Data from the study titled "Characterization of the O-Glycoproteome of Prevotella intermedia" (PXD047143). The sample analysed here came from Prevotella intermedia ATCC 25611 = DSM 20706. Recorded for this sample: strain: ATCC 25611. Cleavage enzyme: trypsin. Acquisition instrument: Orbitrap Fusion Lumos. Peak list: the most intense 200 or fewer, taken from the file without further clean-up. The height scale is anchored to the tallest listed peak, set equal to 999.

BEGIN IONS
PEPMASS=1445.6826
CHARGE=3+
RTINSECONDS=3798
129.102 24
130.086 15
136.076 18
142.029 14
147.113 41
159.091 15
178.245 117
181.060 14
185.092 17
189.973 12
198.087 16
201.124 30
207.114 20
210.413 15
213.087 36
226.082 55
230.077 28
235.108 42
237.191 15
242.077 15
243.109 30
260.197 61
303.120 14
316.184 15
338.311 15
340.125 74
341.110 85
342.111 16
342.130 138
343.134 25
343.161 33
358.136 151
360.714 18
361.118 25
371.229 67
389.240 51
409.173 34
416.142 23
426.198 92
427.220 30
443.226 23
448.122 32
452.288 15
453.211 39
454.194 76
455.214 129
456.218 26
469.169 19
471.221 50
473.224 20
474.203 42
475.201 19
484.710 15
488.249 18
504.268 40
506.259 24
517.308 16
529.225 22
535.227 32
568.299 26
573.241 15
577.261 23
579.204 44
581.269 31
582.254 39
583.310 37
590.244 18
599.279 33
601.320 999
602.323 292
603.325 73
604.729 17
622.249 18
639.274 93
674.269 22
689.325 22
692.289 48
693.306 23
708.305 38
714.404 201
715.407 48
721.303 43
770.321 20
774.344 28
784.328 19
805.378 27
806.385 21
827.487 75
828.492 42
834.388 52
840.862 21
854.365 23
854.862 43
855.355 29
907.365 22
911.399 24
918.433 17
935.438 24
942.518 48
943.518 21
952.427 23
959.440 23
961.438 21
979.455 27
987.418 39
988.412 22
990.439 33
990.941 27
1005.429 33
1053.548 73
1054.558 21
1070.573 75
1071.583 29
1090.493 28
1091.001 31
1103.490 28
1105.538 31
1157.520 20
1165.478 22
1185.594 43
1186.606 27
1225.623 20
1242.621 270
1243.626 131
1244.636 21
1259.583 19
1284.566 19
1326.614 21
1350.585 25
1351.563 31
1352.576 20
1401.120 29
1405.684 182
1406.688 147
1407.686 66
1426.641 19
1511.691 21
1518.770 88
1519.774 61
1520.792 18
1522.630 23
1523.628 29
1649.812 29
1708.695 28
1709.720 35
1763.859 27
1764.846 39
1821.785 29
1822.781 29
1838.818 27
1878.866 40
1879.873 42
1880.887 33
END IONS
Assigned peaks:
129.102,y1-H2O
130.086,y1-NH3
136.076,Imm-Y
147.113,y1
159.091,Imm-W
185.092,int PD-CO
201.124,int IS
207.114,int SF-CO
213.087,int PD
226.082,b2-NH3
230.077,int ND
235.108,int SF
243.109,b2
260.197,y2
340.125,b3-H2O
341.110,b3-NH3
342.111,b3-NH3 M+1
342.130,int PDE
343.134,int PDE M+1
343.161,int NDI
358.136,b3
361.118,int DNM
371.229,y3-H2O
389.240,y3
416.142,int GDQD
443.226,a4
453.211,b4-H2O
454.194,b4-NH3
455.214,int LPDE
456.218,int LPDE M+1
471.221,b4
474.203,int IDNM
504.268,y4
535.227,int PEHGN
581.269,b5-H2O
582.254,b5-NH3
583.310,y5-H2O
599.279,b5
601.320,y5
602.323,y5 M+1
603.325,y5 M+2
639.274,b6-NH3
714.404,y6
715.407,y6 M+1
721.303,int PEHGNW
770.321,b14^2
827.487,y7
828.492,y7 M+1
854.365,b15-H2O^2
854.862,b15-NH3^2
911.399,b16-NH3^2
942.518,y8
943.518,y8 M+1
987.418,b9-H2O
990.439,b18-NH3^2
990.941,b18-NH3^2 M+1
1005.429,b9
1053.548,y9-NH3
1054.558,y9-NH3 M+1
1070.573,y9
1071.583,y9 M+1
1090.493,b20-NH3^2
1091.001,b20-NH3^2 M+1
1185.594,y10
1186.606,y10 M+1
1242.621,y11
1243.626,y11 M+1
1244.636,y11 M+2
1351.563,b12-NH3
1352.576,b12-NH3 M+1
1405.684,y12
1406.688,y12 M+1
1407.686,y12 M+2
1518.770,y13
1519.774,y13 M+1
1522.630,b14-NH3
1523.628,b14-NH3 M+1
1649.812,y14
1708.695,b15-NH3
1763.859,y15
1821.785,b16-NH3
1822.781,b16-NH3 M+1
1838.818,b16
1878.866,y16
1879.873,y16 M+1
1880.887,y16 M+2
What it could be:
#1 QNDIQGYGEPEHGNWITGISFIDNMLYGDQDLLPDELK - 0.99
PTMs: none
Calculated monoisotopic mass: 4334.0114 Da
Explained intensity: 77%
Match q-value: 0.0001
Observed mass: 4334.026 Da
Stretches of unproven order: Q1-N2, G6-E9, P10-N14, W15-I16, T17-I22